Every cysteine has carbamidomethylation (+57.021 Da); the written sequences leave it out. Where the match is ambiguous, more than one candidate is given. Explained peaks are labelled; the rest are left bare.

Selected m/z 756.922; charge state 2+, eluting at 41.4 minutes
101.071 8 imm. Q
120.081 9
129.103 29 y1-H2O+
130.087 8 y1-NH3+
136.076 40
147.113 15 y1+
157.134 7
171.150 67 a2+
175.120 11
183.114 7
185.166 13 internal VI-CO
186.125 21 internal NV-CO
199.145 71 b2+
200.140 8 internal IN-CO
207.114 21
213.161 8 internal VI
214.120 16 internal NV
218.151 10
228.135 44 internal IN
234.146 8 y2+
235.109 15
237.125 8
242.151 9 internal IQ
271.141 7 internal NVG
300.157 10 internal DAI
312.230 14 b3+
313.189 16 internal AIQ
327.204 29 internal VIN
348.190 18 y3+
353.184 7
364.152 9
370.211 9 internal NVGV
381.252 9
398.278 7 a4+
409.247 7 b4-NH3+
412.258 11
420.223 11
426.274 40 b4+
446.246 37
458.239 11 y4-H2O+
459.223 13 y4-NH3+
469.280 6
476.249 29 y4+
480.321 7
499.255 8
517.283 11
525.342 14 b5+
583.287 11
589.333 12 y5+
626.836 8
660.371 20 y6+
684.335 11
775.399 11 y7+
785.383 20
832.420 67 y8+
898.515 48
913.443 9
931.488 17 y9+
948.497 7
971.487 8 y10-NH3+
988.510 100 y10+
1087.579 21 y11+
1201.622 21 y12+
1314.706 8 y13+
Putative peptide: VVINVGVGDAIQNSK 0.99
Calculated monoisotopic mass: 1511.8308 Da
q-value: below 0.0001
Stretches of unproven order: none

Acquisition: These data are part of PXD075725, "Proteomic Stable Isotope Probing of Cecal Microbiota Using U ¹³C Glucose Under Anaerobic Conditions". The protease here was trypsin. Run on Orbitrap Fusion Lumos, fragmented with HCD.